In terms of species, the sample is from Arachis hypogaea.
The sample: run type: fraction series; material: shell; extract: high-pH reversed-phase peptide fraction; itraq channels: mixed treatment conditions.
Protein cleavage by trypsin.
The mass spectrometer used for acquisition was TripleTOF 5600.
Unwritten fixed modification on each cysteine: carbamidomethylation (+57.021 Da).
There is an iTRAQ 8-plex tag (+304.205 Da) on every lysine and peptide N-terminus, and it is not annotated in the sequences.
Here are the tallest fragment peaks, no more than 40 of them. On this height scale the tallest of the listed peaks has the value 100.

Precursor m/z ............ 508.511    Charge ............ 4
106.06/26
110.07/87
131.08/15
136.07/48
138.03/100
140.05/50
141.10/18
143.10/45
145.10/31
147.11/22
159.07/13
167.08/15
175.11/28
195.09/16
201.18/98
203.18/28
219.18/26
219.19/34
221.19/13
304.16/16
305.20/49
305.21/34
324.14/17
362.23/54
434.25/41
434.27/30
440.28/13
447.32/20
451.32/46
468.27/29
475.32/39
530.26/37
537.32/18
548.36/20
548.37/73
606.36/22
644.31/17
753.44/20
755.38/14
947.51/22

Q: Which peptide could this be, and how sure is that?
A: GLMFHGFHGVNPEER
Estimated probability: 0.99

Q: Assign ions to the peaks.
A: 362.23 is b1, 475.32 is b2, 530.26 is y4, 947.51 is b6, 606.36 is b3, 447.32 is a2, 753.44 is b4, 644.31 is y5, 304.16 is y2